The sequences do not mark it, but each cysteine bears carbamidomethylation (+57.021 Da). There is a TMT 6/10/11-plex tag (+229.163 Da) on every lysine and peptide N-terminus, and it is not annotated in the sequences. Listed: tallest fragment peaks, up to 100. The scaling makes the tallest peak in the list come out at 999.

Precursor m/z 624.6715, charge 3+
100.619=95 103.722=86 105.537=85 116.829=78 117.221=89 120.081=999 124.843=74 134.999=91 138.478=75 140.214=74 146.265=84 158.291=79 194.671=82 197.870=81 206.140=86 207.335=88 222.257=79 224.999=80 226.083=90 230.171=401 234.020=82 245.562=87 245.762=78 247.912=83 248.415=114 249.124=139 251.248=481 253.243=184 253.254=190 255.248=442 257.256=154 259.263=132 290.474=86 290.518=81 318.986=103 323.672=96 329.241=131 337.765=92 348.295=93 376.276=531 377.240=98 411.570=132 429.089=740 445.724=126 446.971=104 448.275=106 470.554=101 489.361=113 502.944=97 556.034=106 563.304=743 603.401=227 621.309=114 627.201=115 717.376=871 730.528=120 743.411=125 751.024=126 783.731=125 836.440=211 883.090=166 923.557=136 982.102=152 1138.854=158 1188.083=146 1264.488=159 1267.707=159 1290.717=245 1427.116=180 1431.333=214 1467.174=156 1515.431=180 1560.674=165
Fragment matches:
y1 +K	376.28
y2 +L	489.36
y3 +N	603.40
b1 +F	377.24
b2 +A	448.28
b3 +D	563.30
b5 +PG	717.38
immonium F	120.08
cleaved tag	230.17
Interpretation: FADPGFEFENLK, probability 0.99
Mods: only the fixed ones
Elemental formula: C83[13C]8H132N16[15N]2O24
Calculated monoisotopic mass: 1870.9871 Da
Explained intensity: 31%
Backbone bonds with an ion: 7 of 11
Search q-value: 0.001
Protein: VWFA domain-containing protein (A0A3Q2D8W7)
Residues: 180-191
Species: Cyprinodon variegatus
Neutral mass: 1870.993 Da
Residues the ladder does not order: P4-G5, F6-E9

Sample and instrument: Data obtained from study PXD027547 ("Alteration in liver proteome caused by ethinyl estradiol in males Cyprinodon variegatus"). The sample was sourced from Cyprinodon variegatus. Sample details: run type: fraction series; material: liver; sex: male; TMT mix: 5 ethinyl estradiol 100 ng/L pools and 5 solvent control (DMSO) pools; time: 7 days exposure. Cleaved with trypsin. Instrument for these spectra: LTQ Orbitrap Elite.